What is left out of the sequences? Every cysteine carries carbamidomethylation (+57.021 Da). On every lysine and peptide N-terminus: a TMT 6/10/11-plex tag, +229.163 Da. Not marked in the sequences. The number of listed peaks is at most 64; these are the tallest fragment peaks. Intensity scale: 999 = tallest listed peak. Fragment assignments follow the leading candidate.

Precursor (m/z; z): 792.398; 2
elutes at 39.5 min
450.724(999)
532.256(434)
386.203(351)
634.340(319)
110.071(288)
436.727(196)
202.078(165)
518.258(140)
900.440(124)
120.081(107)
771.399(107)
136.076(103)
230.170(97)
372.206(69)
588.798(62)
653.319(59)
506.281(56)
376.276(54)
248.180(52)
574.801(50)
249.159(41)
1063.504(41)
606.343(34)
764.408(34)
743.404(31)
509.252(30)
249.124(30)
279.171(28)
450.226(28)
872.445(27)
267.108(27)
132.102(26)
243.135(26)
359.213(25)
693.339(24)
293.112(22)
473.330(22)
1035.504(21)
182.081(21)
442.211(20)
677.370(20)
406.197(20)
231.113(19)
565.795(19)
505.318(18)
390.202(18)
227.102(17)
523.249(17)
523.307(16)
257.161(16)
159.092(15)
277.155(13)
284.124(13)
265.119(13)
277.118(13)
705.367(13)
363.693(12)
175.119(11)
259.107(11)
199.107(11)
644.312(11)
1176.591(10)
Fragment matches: 132.10: y1, 279.17: y2, 359.21: b1, 506.28: b2, 634.34: b3, 771.40: b4, 900.44: b5, 450.72: b5++, 1063.50: b6, 532.26: b6++, 1176.59: b7, 588.80: b7++, 653.32: b8++, 390.20: y3-H2O, 442.21: b5-NH3++, 523.25: b6-H2O++, 644.31: b8-H2O++, 606.34: a3, 743.40: a4, 872.45: a5, 1035.50: a6, 243.14: internal IE, 249.12: internal EF-CO, 249.16: internal YI-CO, 259.11: internal EF-H2O, 265.12: internal EY-CO, 267.11: internal HE, 277.12: internal EF, 277.16: internal YI, 293.11: internal EY, 406.20: internal EYI, 110.07: imm(H), 120.08: imm(F), 136.08: imm(Y), 230.17: whole tag
Match: EFQHEYIEFL
Reliability: confident, 99%
PTMs: only the fixed ones; Elemental formula: C73[13C]4H107N14[15N]O21; Backbone bonds with an ion: 9 of 9; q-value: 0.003; Cleavage: one end was not made by the enzyme

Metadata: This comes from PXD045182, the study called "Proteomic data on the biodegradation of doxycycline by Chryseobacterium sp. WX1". The sample under study is from Chryseobacterium sp. P567. Experimental condition: strain: WX1; material: cells; time: 24 h; medium: doxycycline degradation medium. Cleavage enzyme: trypsin. Acquisition: HCD on Orbitrap Exploris 480.